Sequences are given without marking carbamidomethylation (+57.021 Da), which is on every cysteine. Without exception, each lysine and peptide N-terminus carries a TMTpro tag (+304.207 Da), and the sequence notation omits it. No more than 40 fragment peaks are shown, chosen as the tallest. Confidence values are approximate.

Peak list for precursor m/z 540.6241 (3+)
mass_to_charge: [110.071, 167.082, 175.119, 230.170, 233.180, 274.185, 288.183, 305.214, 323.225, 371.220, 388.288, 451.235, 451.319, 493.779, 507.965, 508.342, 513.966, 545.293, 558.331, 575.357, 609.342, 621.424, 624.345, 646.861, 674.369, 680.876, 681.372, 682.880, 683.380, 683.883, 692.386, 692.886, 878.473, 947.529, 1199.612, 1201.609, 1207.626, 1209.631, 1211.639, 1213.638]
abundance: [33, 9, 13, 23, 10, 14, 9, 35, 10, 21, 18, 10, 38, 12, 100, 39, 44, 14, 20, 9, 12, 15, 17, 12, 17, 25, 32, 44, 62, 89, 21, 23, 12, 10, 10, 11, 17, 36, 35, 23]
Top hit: RNPS[Phospho]CLGK
Est. probability: 0.99
Monoisotopic mass: 1618.8512 Da
Bond coverage: 4 of 7
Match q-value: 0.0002
Species: Homo sapiens
Measured neutral mass: 1618.850 Da
Ions assigned: b2^2 288.183; intact tag 305.214; b4-H3PO4^2 371.220; b5-H3PO4^2 451.235; y1 451.319; parent-H3PO4^3 507.965; y2 508.342; b2-NH3 558.331; b2 575.357; y3 621.424; y6-H3PO4 947.529

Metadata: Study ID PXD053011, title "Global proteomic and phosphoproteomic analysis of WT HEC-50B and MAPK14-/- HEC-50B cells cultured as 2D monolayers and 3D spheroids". Sample from Homo sapiens. Proteolysis: trypsin. Spectra were acquired by HCD fragmentation; the instrument was Orbitrap Exploris 480.